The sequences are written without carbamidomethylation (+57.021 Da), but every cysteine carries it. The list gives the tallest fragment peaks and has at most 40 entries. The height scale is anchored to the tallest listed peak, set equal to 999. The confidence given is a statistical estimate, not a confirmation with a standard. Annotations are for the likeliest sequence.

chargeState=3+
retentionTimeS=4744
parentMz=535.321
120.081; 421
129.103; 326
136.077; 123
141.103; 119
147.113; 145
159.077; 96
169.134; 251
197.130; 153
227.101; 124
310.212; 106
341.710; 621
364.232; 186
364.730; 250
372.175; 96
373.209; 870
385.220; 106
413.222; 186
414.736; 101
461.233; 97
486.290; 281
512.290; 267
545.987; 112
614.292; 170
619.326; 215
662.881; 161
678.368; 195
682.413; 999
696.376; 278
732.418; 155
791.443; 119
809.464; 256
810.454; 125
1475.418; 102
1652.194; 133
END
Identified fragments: 147.113: y1 +K; 373.209: y3 +PE; 486.290: y4 +L; 682.413: y6 +PV; 341.710: y6^2+; 197.130: b2 +VP; 512.290: b5 +AML; 696.376: b7 +PS; 809.464: b8 +L; 129.103: y1-H2O; 678.368: b7-H2O; 791.443: b8-H2O; 169.134: a2; 227.101: internal PE; 310.212: internal LPV; 413.222: internal PAML
Best hit: VPAMLPSLLPVLPEK
Posterior probability: 0.99
Modifications: none; Chemical formula: C76H130N16O19S; Intensity explained: 65%; Bond coverage: 8 of 14; Protein: Transcription initiation factor TFIID subunit 3 (TAF3, Q5VWG9)

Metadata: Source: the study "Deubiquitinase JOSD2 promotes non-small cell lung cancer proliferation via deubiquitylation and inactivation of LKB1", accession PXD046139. The sample derives from Homo sapiens. Protease for the digest: trypsin. Spectra were recorded on Q Exactive Plus using HCD fragmentation.